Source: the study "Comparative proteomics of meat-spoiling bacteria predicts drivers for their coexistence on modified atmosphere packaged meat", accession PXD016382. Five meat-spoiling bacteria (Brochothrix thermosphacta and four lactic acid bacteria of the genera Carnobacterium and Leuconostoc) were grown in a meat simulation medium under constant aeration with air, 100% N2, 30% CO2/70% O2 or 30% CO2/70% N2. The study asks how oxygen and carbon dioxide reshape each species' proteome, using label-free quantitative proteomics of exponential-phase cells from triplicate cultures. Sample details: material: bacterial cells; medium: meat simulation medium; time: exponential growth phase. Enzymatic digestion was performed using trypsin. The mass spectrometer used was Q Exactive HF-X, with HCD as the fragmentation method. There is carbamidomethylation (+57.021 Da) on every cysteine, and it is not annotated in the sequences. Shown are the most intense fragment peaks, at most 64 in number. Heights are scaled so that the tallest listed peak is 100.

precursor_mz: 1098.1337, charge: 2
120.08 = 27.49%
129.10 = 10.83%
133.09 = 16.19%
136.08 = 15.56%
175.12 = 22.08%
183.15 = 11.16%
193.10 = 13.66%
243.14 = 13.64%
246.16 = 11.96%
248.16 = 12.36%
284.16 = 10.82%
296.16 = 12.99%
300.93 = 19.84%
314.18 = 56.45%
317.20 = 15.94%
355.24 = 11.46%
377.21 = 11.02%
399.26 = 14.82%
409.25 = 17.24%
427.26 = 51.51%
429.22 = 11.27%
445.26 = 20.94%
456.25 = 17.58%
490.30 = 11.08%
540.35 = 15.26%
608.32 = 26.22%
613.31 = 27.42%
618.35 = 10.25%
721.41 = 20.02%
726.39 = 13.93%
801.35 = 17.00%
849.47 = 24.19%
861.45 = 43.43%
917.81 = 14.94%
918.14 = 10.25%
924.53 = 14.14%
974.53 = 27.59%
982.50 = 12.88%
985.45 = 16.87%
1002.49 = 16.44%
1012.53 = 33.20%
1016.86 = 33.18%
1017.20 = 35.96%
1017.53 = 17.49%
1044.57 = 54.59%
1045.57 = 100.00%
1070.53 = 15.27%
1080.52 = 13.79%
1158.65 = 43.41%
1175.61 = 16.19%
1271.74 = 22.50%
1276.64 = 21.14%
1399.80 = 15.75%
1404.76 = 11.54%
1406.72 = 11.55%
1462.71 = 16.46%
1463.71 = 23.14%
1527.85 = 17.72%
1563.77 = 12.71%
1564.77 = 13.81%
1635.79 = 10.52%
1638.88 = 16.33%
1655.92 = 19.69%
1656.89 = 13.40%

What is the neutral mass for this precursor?
2194.253 Da, the result of (m/z minus 1.00728) times 2.

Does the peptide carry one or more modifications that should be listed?
Nope.

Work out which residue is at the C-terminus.
K, lysine.

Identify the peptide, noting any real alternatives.
1. ELALIQQQLLAINEQLETK, probability 99%

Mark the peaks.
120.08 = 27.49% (?)
129.10 = 10.83% (y1-H2O)
133.09 = 16.19% (?)
136.08 = 15.56% (?)
175.12 = 22.08% (?)
183.15 = 11.16% (?)
193.10 = 13.66% (?)
243.14 = 13.64% (b2)
246.16 = 11.96% (?)
248.16 = 12.36% (y2)
284.16 = 10.82% (?)
296.16 = 12.99% (b3-H2O)
300.93 = 19.84% (?)
314.18 = 56.45% (b3)
317.20 = 15.94% (?)
355.24 = 11.46% (int. LIQ)
377.21 = 11.02% (y3)
399.26 = 14.82% (a4)
409.25 = 17.24% (b4-H2O)
427.26 = 51.51% (b4)
429.22 = 11.27% (?)
445.26 = 20.94% (?)
456.25 = 17.58% (?)
490.30 = 11.08% (y4)
540.35 = 15.26% (b5)
608.32 = 26.22% (?)
613.31 = 27.42% (?)
618.35 = 10.25% (y5)
721.41 = 20.02% (?)
726.39 = 13.93% (?)
801.35 = 17.00% (?)
849.47 = 24.19% (?)
861.45 = 43.43% (y7)
917.81 = 14.94% (?)
918.14 = 10.25% (?)
924.53 = 14.14% (b8)
974.53 = 27.59% (y8)
982.50 = 12.88% (?)
985.45 = 16.87% (?)
1002.49 = 16.44% (?)
1012.53 = 33.20% (?)
1016.86 = 33.18% (?)
1017.20 = 35.96% (?)
1017.53 = 17.49% (?)
1044.57 = 54.59% (?)
1045.57 = 100.00% (y9)
1070.53 = 15.27% (?)
1080.52 = 13.79% (?)
1158.65 = 43.41% (y10)
1175.61 = 16.19% (?)
1271.74 = 22.50% (y11)
1276.64 = 21.14% (?)
1399.80 = 15.75% (y12)
1404.76 = 11.54% (?)
1406.72 = 11.55% (?)
1462.71 = 16.46% (?)
1463.71 = 23.14% (?)
1527.85 = 17.72% (y13)
1563.77 = 12.71% (?)
1564.77 = 13.81% (?)
1635.79 = 10.52% (?)
1638.88 = 16.33% (?)
1655.92 = 19.69% (y14)
1656.89 = 13.40% (?)